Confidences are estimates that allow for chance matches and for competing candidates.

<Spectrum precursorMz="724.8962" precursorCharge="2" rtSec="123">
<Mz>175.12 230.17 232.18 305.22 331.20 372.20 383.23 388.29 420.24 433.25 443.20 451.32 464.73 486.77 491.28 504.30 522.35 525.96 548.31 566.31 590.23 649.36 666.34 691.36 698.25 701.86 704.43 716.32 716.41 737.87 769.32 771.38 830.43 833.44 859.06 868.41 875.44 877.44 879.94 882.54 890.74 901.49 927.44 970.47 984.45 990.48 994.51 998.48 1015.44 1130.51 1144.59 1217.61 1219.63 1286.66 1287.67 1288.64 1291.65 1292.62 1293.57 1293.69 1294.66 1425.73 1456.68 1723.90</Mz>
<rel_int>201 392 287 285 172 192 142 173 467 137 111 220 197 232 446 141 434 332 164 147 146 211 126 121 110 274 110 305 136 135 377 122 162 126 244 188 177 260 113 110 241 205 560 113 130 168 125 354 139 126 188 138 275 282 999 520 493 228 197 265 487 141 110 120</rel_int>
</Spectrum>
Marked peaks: 451.32 is y1 +K[TMTpro], 522.35 is y2 +A, 901.49 is y5 +TYD, 420.24 is b1 +[TMTpro]-N[Deamidated], 491.28 is b2 +A, 649.36 is b4 +GT, 927.44 is b6 +YD, 998.48 is b7 +A, 305.22 is whole tag
Plausible peptides: {"[TMTpro]-N[Deamidated]AGTYDAK[TMTpro]": 0.99}
Elemental formula: C51[13C]14H103N11[15N]4O21
Calculated mass: 1447.7804 Da
Precursor mass error: -1.8 ppm
Share of listed intensity explained: 21%
Bond coverage: 6 of 7
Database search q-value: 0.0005
Source protein: Tubulin polymerization-promoting protein family member 3 (TPPP3, Q9BW30)
Protein positions: 166-173
Organism: Homo sapiens

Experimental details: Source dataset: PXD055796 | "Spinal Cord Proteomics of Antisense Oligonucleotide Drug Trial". Material from Homo sapiens was analysed. The sample: run type: fraction series; material: spinal cord tissue; extract: high-pH reversed-phase peptide fraction; fraction: 58. Enzyme used for proteolysis: trypsin. Which instrument and fragmentation? Orbitrap Astral and HCD.